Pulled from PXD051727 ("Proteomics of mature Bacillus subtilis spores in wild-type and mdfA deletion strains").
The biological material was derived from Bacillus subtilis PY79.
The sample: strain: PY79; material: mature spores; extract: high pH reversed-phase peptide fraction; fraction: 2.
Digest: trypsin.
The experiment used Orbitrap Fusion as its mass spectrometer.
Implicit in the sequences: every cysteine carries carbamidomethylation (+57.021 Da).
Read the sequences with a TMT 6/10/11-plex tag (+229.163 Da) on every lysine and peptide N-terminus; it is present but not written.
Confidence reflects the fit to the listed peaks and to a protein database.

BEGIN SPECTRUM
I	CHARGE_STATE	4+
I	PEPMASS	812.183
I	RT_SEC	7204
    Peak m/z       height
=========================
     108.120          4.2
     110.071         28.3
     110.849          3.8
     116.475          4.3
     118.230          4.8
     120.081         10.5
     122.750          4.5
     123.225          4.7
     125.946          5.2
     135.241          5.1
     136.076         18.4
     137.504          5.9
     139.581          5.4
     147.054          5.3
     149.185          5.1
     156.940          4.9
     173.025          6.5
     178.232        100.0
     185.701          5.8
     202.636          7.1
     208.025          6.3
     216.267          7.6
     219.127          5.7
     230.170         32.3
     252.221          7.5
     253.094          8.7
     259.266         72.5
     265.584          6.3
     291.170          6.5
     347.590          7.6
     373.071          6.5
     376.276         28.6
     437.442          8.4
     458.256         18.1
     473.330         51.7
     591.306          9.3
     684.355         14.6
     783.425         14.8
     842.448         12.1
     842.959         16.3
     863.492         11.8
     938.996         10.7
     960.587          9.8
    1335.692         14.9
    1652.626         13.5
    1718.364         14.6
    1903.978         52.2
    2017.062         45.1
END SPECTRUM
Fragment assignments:
H immonium	110.071
F immonium	120.081
Y immonium	136.076
intact tag	230.170
int(HD)	253.094
y1	376.276
b3	458.256
y2	473.330
b5	684.355
b6	783.425
b12++	842.448
y5	863.492
b14	1903.978
b15	2017.062
Proposed peptide: GGNPEVIEEGKN[+0.9840]GYIIHDFENPK as its M+1 isotope (prob. 0.85)
Modified residues: deamidation on N12
Molecular formula: C137[13C]12H229N32[15N]3O45
Calculated monoisotopic mass: 3243.7020 Da
Protein match: Spore coat protein SA (cotSA, P46915)
Organism: Bacillus subtilis